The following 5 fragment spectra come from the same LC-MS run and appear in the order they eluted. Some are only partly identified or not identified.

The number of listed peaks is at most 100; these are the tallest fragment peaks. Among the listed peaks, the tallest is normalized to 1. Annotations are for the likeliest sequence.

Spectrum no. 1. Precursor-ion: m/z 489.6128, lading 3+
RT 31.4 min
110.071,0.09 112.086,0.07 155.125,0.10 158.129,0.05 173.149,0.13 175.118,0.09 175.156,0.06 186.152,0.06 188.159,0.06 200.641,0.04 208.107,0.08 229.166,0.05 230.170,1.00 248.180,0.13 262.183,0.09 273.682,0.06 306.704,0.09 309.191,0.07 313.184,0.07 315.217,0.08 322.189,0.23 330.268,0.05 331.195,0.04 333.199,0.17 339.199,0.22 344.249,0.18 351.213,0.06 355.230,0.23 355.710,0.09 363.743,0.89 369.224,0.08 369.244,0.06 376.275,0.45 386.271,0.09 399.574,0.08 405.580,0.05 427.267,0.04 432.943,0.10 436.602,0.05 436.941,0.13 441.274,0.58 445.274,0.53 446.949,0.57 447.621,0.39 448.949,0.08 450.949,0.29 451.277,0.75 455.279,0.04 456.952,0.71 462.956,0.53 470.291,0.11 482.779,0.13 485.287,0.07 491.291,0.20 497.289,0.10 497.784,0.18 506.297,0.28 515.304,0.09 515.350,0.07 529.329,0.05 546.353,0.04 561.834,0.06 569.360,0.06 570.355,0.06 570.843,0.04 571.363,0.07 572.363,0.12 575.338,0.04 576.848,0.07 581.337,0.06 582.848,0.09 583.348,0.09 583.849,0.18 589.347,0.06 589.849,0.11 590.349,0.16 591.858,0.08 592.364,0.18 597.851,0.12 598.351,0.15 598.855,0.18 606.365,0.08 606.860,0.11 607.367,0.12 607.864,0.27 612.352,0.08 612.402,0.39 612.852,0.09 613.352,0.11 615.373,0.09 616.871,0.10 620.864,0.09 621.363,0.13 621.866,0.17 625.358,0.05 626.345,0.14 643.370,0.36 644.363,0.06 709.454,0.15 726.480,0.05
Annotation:
| m/z | ion |
|---|---|
| 376.28 | y(1) +K(tmt) |
| 315.22 | y(3)^2 +PR |
| 726.48 | y(4) +P |
| 363.74 | y(4)^2 |
| 386.27 | b(1) +(tmt)-R |
| 515.35 | y(2)-17 |
| 612.40 | y(3)-17 |
| 306.70 | y(3)-17^2 |
| 709.45 | y(4)-17 |
| 355.23 | y(4)-17^2 |
| 470.29 | b(2)-17 |
| 643.37 | b(4)-98 |
| 322.19 | b(4)-98^2 |
| 497.29 | b(7)-98^2 |
| 546.35 | a(3) |
| 456.95 | parent-98^3 |
| 351.21 | int PPR |
| 112.09 | imm(R-17) |
| 230.17 | cleaved tag |
Putative peptide: (tmt)-RTSS(ph)PPRK(tmt)
Match confidence: 0.75
Other possibilities: (tmt)-RTS(ph)SPPRK(tmt) [0.15]; (tmt)-RT(ph)SSPPRK(tmt) [0.05]
Same sequence; the site is what is uncertain.
Protein match: Serine/arginine repetitive matrix protein 1 (SRRM1, Q8IYB3)

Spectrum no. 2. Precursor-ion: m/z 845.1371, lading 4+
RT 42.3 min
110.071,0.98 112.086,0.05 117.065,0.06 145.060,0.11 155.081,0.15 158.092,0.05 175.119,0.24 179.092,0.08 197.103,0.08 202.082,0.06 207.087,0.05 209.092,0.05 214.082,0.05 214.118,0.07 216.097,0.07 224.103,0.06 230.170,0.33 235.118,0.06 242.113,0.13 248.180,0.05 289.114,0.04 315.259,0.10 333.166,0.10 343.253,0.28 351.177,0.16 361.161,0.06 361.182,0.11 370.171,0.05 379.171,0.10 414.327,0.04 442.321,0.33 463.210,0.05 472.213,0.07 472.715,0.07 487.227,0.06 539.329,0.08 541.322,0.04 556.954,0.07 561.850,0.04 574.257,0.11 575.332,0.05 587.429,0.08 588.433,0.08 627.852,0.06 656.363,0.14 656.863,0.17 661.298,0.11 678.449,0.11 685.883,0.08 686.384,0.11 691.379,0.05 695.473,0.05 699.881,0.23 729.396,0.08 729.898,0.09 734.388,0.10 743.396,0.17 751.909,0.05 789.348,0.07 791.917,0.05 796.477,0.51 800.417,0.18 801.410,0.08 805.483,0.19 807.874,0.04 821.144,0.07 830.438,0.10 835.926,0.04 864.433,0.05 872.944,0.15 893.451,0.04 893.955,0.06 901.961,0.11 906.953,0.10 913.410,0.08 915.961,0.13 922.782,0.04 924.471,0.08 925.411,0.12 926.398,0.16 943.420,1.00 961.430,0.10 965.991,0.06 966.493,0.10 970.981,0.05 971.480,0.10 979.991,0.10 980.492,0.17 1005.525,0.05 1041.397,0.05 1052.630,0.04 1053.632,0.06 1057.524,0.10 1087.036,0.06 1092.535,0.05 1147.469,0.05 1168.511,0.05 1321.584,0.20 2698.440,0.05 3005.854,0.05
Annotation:
| m/z | ion |
|---|---|
| 175.12 | y(1) +R |
| 361.18 | y(3) +GE |
| 1041.40 | y(10) |
| 343.25 | b(1) +(tmt)-L |
| 442.32 | b(2) +V |
| 695.47 | b(4) +PR |
| 627.85 | b(11)^2 |
| 656.36 | b(12)^2 +G |
| 699.88 | b(13)^2 +S |
| 743.40 | b(14)^2 +S |
| 800.42 | b(15)^2 +N |
| 915.96 | b(18)^2 +SGS |
| 979.99 | b(19)^2 +Q |
| 158.09 | y(1)-17 |
| 487.23 | y(5)-98 |
| 574.26 | y(6)-98 |
| 789.35 | y(8)-98 |
| 943.42 | y(10)-98 |
| 472.21 | y(10)-98^2 |
| 1321.58 | y(14)-98 |
| 661.30 | y(14)-98^2 |
| 678.45 | b(4)-17 |
| 575.33 | b(10)-18^2 |
| 734.39 | b(14)-18^2 |
| 906.95 | b(18)-18^2 |
| 970.98 | b(19)-18^2 |
| 971.48 | b(19)-17^2 |
| 315.26 | a(1) |
| 414.33 | a(2) |
| 117.07 | int GS-28 |
| 145.06 | int GS |
| 155.08 | int PG |
| 202.08 | int SN |
| 216.10 | int SQ |
| 224.10 | int PGS-18 |
| 235.12 | int HP |
| 242.11 | int PGS |
| 289.11 | int SSN |
| 370.17 | int GSQP |
| 379.17 | int PGSH |
| 110.07 | imm(H) |
| 112.09 | imm(R-17) |
| 230.17 | cleaved tag |
| 472.72 | y(10)-98^2 13C |
| 656.86 | b(12)^2 13C |
| 980.49 | b(19)^2 13C |
Putative peptide: (tmt)-LVPRPGSGSSSGSSNSGSQPGSHPGSQSGS(ph)GER
Match confidence: 0.85
Other possibilities: (tmt)-LVPRPGSGSSSGSSNSGSQPGSHPGSQS(ph)GSGER [0.10]
Same sequence; the site is what is uncertain.
Error: -1.2 ppm
Bond coverage: 13 of 32
Protein match: Mitogen-activated protein kinase kinase kinase kinase 4 (MAP4K4, O95819)

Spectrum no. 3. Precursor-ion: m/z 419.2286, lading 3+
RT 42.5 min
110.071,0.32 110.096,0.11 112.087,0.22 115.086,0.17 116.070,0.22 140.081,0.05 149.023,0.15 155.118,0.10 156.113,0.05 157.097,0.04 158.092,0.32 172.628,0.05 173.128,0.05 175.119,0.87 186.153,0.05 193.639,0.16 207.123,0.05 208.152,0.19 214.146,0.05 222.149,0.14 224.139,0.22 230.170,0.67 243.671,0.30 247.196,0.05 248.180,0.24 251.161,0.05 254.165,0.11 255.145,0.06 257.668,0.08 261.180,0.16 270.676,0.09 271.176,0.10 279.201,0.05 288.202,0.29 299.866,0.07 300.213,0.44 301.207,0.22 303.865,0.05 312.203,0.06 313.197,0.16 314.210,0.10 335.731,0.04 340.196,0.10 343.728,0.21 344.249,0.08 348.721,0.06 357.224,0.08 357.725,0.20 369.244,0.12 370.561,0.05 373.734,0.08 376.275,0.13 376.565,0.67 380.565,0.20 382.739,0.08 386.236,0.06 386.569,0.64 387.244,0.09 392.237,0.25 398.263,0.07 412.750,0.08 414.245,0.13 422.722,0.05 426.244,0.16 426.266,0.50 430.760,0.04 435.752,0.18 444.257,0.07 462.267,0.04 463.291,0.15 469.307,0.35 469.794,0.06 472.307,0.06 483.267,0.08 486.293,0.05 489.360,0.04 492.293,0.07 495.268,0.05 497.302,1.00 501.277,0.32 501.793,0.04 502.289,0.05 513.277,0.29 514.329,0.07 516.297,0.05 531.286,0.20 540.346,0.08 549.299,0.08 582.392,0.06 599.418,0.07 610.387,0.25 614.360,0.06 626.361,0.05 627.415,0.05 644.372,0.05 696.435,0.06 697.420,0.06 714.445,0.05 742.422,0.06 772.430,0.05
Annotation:
| m/z | ion |
|---|---|
| 175.12 | y(1) +R |
| 288.20 | y(2) +L |
| 193.64 | b(1)^2 +(tmt)-R |
| 222.15 | b(2)^2 +G |
| 514.33 | b(3) +A |
| 257.67 | b(3)^2 |
| 627.42 | b(4) +L |
| 314.21 | b(4)^2 |
| 714.45 | b(5) +S |
| 357.73 | b(5)^2 |
| 158.09 | y(1)-17 |
| 271.18 | y(2)-17 |
| 357.22 | y(3)-18 |
| 444.26 | y(4)-98 |
| 531.29 | y(5)-98 |
| 644.37 | y(6)-98 |
| 772.43 | y(8)-98 |
| 426.27 | b(2)-17 |
| 497.30 | b(3)-17 |
| 610.39 | b(4)-17 |
| 696.44 | b(5)-18 |
| 697.42 | b(5)-17 |
| 348.72 | b(5)-18^2 |
| 392.24 | b(6)-98^2 |
| 435.75 | b(7)-98^2 |
| 492.29 | b(8)-98^2 |
| 599.42 | a(4) |
| 386.57 | parent-98^3 |
| 112.09 | imm(R-17) |
| 230.17 | cleaved tag |
Putative peptide: (tmt)-RGALSS(ph)SLR
Match confidence: 0.45
Other possibilities: (tmt)-RGALSSS(ph)LR [0.40]; (tmt)-RGALS(ph)SSLR [0.15]
Same sequence; the site is what is uncertain.
Protein match: IQ motif and SEC7 domain-containing protein 2 (IQSEC2, Q5JU85)

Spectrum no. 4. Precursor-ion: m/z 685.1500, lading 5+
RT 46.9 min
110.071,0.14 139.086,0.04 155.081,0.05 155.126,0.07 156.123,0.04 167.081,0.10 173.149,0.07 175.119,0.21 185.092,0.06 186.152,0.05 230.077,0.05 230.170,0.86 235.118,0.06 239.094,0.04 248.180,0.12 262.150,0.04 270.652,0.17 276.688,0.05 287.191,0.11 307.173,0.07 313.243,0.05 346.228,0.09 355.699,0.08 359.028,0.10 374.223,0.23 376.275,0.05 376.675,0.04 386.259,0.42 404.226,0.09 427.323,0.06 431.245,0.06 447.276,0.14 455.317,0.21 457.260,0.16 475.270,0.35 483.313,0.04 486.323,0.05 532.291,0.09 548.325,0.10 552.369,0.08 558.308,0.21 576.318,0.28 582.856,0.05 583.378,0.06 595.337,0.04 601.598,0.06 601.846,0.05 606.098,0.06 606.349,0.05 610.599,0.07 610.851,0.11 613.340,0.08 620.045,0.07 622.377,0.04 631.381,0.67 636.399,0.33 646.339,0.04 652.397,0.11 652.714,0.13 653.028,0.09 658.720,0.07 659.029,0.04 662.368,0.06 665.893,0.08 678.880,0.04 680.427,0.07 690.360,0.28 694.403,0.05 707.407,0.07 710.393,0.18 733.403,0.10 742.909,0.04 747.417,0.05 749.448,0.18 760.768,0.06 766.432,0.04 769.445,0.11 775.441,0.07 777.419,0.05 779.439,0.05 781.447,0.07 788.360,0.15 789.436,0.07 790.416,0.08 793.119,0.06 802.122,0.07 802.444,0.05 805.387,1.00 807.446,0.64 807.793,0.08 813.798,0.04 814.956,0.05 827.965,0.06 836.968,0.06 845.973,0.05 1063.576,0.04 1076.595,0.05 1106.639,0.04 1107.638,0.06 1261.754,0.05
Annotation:
| m/z | ion |
|---|---|
| 175.12 | y(1) +R |
| 262.15 | y(2) +S |
| 613.34 | y(5) +HTL |
| 307.17 | y(5)^2 |
| 710.39 | y(6) +P |
| 355.70 | y(6)^2 |
| 807.45 | y(7) +P |
| 404.23 | y(7)^2 |
| 582.86 | y(8)^2 +K(tmt) |
| 1261.75 | y(9) +P |
| 631.38 | y(9)^2 |
| 287.19 | b(1) +(tmt)-G |
| 374.22 | b(2) +S |
| 475.27 | b(3) +T |
| 576.32 | b(4) +T |
| 690.36 | b(5) +N |
| 805.39 | b(6) +D |
| 678.88 | b(9)^2 +PPK(tmt) |
| 742.91 | b(10)^2 +Q |
| 789.44 | y(7)-18 |
| 790.42 | y(7)-17 |
| 622.38 | y(9)-18^2 |
| 665.89 | y(10)-98^2 |
| 836.97 | y(14)-98^2 |
| 457.26 | b(3)-18 |
| 558.31 | b(4)-18 |
| 788.36 | b(6)-17 |
| 777.42 | b(11)-98^2 |
| 346.23 | a(2) |
| 447.28 | a(3) |
| 548.33 | a(4) |
| 662.37 | a(5) |
| 155.08 | int PG |
| 230.08 | int ND |
| 235.12 | int PH |
| 427.32 | int PK(tmt)-28 |
| 455.32 | int PK(tmt) |
| 486.32 | int K(tmt)Q |
| 552.37 | int PPK(tmt) |
| 583.38 | int PK(tmt)Q |
| 680.43 | int PPK(tmt)Q |
| 110.07 | imm(H) |
| 230.17 | cleaved tag |
Putative peptide: (tmt)-GSTTNDPPK(tmt)QS(ph)PGSTS(ph)PK(tmt)PPHTLSR
Match confidence: 0.90
Error: +2.6 ppm
Bond coverage: 15 of 24
Protein match: Ribosomal RNA-processing protein 8 (RRP8, O43159)

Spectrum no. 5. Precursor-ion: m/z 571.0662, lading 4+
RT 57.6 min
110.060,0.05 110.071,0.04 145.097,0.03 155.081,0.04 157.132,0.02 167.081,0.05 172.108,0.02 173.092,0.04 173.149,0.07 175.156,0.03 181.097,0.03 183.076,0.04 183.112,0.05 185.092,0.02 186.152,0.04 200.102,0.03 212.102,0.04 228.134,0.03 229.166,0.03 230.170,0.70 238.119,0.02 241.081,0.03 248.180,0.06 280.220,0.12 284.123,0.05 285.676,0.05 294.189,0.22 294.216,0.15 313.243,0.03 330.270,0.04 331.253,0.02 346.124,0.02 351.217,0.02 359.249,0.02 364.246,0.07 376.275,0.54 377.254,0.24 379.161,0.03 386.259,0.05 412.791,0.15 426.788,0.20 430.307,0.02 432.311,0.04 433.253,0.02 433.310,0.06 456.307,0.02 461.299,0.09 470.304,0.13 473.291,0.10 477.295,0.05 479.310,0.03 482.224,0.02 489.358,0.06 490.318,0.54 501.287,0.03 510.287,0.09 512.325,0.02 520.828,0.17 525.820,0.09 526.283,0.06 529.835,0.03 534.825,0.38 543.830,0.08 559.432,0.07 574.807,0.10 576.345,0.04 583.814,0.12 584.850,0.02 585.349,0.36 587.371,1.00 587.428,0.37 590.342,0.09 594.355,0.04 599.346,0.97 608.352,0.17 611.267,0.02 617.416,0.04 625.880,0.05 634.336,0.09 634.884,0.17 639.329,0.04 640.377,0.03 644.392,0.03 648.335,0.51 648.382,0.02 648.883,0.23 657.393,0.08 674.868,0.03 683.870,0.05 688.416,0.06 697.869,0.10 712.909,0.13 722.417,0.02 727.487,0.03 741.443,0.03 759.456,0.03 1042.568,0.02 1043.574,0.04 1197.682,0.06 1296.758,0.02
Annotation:
| m/z | ion |
|---|---|
| 376.28 | y(1) +K(tmt) |
| 490.32 | y(2) +N |
| 587.37 | y(3) +P |
| 294.19 | y(3)^2 |
| 688.42 | y(4) +T |
| 759.46 | y(5) +A |
| 587.43 | b(1) +(tmt)-K(tmt) |
| 294.22 | b(1)^2 |
| 583.81 | b(6)^2 |
| 648.34 | b(7)^2 +E |
| 697.87 | b(8)^2 +V |
| 359.25 | y(1)-17 |
| 473.29 | y(2)-17 |
| 285.68 | y(3)-17^2 |
| 741.44 | y(5)-18 |
| 377.25 | b(3)-98^2 |
| 426.79 | b(4)-98^2 |
| 470.30 | b(5)-98^2 |
| 510.29 | b(5)-18^2 |
| 534.83 | b(6)-98^2 |
| 574.81 | b(6)-18^2 |
| 1197.68 | b(7)-98 |
| 599.35 | b(7)-98^2 |
| 639.33 | b(7)-18^2 |
| 1296.76 | b(8)-98 |
| 648.88 | b(8)-98^2 |
| 712.91 | b(9)-98^2 |
| 559.43 | a(1) |
| 145.10 | int AT-28 |
| 155.08 | int AT-18 |
| 172.11 | int QA-28 |
| 173.09 | int AT |
| 200.10 | int QA |
| 212.10 | int PN |
| 228.13 | int VQ |
| 346.12 | int SEE |
| 230.17 | cleaved tag |
Putative peptide: (tmt)-K(tmt)PS(ph)VSEEVQATPNK(tmt)
Match confidence: 0.95
Error: +1.0 ppm
Bond coverage: 9 of 13
Protein match: G patch domain-containing protein 8 (GPATCH8, Q9UKJ3)

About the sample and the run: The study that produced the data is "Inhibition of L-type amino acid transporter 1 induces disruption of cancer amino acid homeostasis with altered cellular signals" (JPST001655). The sample analysed here came from Homo sapiens. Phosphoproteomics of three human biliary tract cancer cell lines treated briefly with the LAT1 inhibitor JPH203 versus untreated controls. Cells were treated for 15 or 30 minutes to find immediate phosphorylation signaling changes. Conditions of this sample: material: biliary tract cancer cells; strain: KKU-100; time: 15 min; extract: Fe(III)-IMAC phosphopeptide enrichment. Enzymatic digestion was performed using trypsin. The peptides were measured on Q Exactive.